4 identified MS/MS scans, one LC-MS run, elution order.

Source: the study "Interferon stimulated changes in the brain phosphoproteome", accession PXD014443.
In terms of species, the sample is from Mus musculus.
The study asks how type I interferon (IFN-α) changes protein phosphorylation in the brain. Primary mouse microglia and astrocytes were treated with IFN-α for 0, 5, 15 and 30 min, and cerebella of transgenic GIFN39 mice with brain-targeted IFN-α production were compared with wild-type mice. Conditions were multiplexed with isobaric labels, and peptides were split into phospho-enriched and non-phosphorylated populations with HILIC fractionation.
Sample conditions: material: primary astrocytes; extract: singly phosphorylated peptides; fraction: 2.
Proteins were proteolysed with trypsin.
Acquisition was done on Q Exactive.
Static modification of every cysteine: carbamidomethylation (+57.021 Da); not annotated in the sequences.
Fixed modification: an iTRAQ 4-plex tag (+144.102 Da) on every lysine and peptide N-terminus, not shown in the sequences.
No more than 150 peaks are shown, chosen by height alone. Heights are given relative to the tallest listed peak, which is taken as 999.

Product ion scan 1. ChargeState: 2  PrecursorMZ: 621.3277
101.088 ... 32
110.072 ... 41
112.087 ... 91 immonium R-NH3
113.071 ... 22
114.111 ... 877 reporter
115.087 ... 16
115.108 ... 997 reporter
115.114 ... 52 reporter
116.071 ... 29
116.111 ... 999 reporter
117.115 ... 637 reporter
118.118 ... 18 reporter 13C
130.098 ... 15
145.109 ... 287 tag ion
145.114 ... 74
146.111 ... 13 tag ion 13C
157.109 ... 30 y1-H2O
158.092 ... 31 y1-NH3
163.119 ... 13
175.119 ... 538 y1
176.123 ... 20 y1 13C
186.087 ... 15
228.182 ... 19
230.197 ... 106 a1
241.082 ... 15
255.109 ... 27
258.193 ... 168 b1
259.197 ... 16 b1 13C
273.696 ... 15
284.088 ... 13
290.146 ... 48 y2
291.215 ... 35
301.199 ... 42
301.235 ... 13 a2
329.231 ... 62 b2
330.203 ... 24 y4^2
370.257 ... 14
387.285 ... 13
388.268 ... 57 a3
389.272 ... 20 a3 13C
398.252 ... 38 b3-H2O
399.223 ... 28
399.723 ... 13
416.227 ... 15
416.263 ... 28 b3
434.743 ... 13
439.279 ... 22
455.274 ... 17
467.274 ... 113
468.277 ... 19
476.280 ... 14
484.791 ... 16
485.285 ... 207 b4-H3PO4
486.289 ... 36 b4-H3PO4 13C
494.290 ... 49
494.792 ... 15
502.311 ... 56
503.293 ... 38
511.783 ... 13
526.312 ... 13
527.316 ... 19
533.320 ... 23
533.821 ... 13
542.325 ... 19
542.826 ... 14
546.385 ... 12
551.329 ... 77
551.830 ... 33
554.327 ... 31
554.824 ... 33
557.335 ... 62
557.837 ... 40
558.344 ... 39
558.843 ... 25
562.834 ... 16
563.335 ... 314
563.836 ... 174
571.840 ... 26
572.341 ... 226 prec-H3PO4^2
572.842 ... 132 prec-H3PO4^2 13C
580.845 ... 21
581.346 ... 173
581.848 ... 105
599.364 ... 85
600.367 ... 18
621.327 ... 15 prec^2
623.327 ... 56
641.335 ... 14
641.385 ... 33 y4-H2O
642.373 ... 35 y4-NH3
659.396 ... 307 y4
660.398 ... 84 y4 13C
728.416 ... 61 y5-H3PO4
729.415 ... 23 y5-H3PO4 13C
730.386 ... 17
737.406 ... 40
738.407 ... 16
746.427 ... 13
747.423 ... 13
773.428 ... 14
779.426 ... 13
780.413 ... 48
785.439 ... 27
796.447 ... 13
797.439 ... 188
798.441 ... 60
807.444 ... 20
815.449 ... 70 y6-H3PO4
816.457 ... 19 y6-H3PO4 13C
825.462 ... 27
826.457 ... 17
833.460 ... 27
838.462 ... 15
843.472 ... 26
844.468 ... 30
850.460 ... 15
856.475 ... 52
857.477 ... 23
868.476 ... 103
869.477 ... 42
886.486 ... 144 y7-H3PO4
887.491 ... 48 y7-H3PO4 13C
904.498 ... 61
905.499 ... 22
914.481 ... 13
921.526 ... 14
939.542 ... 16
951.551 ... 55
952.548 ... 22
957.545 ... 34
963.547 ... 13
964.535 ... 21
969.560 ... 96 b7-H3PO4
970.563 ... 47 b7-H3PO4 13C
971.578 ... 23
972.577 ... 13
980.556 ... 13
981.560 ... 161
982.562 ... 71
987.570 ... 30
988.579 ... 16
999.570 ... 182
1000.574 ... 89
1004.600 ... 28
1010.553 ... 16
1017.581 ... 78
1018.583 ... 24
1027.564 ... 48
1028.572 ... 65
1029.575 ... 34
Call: LASS(ph)PKDR (firm, 98%)
Cleavages seen: 6 of 7 | Protein's organism: Mus musculus | Neutral mass: 1240.641 Da | Order not shown by the fragments: P5-K6

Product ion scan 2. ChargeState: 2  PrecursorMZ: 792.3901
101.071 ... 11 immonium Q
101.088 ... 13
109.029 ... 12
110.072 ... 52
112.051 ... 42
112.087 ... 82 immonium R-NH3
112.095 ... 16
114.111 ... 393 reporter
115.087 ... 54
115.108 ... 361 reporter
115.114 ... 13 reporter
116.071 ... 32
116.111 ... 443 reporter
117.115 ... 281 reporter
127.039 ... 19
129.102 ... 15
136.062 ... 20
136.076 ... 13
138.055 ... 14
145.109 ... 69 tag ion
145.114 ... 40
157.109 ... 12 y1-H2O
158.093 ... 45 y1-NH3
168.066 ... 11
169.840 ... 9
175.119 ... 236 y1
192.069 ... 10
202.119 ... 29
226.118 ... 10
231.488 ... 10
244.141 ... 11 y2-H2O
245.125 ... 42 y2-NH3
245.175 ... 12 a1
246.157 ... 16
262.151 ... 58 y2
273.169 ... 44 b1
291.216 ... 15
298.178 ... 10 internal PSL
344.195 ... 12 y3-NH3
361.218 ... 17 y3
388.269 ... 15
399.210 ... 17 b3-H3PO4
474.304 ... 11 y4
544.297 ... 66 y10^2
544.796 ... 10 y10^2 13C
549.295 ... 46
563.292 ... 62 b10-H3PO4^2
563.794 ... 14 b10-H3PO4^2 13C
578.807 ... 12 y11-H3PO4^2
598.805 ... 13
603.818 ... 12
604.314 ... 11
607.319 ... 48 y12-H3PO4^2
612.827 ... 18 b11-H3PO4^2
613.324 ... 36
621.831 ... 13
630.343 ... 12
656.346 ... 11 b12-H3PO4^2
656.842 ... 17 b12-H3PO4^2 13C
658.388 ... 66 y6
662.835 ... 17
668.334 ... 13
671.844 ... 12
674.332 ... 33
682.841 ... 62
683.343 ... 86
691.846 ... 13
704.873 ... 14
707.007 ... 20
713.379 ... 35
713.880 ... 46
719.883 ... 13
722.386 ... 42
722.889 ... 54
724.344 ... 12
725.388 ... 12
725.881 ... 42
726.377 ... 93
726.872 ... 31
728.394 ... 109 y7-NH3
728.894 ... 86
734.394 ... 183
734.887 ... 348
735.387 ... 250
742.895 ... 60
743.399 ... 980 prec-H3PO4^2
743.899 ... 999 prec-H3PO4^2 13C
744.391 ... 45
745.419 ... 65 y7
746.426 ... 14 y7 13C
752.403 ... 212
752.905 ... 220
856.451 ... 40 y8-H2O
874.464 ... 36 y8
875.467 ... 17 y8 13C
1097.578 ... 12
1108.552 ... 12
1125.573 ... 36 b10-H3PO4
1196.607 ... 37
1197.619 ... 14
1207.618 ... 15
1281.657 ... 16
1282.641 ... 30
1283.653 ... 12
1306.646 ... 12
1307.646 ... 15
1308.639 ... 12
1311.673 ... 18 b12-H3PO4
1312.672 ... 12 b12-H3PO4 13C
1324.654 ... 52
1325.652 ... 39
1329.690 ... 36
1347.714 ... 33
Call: QGS(ph)GRESPSLVSR (good, 95%) or QGSGRES(ph)PSLVSR (speculative, 5%)
Cleavages seen: 9 of 12 | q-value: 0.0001 | Protein's organism: Mus musculus | Neutral mass: 1582.766 Da | Order not shown by the fragments: G2-S3, G4-R5, P8-S9

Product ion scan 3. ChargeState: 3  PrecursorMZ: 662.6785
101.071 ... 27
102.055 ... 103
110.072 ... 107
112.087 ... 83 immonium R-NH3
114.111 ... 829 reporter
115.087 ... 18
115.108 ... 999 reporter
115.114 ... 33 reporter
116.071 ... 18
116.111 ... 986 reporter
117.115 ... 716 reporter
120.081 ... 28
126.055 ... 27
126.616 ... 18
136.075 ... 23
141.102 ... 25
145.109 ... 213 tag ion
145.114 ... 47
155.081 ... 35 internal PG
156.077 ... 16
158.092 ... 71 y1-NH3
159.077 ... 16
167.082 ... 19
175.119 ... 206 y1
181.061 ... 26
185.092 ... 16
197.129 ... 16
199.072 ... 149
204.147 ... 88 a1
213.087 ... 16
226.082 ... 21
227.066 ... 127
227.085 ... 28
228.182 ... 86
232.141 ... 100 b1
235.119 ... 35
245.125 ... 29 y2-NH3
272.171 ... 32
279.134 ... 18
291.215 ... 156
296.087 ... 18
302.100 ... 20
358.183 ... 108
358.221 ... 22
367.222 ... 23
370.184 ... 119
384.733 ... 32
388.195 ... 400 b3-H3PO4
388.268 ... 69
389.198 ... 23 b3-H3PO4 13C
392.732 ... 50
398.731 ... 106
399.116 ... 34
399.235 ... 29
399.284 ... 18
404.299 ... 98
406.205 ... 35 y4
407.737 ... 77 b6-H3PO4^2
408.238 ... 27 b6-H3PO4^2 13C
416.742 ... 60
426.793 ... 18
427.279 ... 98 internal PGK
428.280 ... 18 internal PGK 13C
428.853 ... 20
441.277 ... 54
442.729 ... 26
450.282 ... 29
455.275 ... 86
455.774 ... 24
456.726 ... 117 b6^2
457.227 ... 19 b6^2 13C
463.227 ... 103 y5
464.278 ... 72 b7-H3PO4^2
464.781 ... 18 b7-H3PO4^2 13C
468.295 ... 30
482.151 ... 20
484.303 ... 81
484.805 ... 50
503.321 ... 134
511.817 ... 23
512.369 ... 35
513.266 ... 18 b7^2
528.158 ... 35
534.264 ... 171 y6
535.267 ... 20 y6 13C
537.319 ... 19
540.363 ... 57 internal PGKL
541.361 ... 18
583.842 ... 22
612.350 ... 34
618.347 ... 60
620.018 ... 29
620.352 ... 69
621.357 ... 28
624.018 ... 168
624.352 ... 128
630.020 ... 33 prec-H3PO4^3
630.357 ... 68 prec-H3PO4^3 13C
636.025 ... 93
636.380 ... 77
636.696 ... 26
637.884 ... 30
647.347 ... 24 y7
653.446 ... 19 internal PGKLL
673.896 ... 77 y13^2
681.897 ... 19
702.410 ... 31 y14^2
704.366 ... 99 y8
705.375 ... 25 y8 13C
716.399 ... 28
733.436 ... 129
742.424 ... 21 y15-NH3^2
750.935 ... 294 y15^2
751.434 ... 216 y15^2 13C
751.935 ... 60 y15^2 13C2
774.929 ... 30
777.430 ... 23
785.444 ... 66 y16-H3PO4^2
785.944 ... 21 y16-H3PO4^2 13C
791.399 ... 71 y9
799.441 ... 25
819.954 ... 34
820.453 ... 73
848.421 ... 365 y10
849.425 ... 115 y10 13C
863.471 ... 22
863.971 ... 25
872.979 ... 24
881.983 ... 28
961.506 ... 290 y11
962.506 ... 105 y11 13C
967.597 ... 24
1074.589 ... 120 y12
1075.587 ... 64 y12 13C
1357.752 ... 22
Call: SSS(ph)PGKLLGSGLAGGSSR (good, 90%) or SS(ph)SPGKLLGSGLAGGSSR (speculative, 10%)
Cleavages seen: 14 of 17 | Protein's organism: Mus musculus | Neutral mass: 1985.014 Da | Order not shown by the fragments: S2-S3, G15-S17

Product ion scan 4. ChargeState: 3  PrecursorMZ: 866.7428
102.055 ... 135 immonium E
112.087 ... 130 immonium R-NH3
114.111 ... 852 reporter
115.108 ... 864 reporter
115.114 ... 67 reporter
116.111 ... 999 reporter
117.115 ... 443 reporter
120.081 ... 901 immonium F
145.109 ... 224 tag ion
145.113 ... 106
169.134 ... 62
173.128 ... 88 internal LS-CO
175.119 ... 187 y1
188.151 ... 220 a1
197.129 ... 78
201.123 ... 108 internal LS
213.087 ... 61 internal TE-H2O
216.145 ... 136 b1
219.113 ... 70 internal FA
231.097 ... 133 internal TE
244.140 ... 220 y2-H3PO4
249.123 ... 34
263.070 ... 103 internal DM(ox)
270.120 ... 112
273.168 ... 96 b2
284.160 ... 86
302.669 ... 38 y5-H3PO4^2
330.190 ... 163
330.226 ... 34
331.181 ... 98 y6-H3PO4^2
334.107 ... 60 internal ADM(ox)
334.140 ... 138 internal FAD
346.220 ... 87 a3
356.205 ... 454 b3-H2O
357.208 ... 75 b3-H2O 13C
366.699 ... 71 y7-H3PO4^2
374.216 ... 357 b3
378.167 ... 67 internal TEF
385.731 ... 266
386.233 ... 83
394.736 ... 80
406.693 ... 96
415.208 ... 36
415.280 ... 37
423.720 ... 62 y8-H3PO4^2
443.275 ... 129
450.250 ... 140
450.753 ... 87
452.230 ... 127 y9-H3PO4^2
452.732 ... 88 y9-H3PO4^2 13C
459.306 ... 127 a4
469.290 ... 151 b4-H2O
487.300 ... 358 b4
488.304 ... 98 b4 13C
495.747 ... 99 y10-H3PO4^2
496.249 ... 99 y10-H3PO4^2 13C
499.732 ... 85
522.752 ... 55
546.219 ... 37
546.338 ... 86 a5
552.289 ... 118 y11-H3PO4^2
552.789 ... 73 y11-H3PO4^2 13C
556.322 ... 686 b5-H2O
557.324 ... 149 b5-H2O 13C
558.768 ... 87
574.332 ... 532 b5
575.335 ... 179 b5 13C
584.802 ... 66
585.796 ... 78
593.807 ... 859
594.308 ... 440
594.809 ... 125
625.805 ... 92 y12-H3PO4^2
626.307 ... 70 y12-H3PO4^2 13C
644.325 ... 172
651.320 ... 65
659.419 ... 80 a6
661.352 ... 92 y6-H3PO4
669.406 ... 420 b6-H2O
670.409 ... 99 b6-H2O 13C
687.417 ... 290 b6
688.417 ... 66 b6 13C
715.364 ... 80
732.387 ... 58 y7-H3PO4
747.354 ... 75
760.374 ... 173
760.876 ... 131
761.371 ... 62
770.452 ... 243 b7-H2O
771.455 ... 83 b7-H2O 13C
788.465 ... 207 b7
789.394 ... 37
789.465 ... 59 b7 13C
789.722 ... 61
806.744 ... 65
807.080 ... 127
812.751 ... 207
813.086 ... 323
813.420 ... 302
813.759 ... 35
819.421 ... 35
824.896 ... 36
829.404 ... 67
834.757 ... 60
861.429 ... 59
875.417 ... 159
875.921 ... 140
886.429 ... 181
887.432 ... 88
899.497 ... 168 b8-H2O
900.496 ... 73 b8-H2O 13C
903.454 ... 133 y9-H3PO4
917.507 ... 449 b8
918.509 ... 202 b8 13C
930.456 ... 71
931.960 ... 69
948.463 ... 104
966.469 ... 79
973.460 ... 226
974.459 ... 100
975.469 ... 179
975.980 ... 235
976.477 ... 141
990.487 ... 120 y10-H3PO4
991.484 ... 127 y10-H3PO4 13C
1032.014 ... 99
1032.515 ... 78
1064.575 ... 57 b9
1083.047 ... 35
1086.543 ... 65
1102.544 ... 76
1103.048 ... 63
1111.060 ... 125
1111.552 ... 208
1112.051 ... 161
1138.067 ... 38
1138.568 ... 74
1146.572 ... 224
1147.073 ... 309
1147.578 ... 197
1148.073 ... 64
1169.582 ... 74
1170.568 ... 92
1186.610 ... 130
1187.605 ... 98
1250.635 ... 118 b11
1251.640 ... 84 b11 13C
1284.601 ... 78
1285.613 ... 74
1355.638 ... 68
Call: AGTLSITEFADM(ox)LSGNAGGFRS(ph)R (firm, 99%)
Cleavages seen: 11 of 22 | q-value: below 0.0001 | Protein's organism: Mus musculus | Neutral mass: 2597.207 Da | Order not shown by the fragments: A10-D11, M12-S22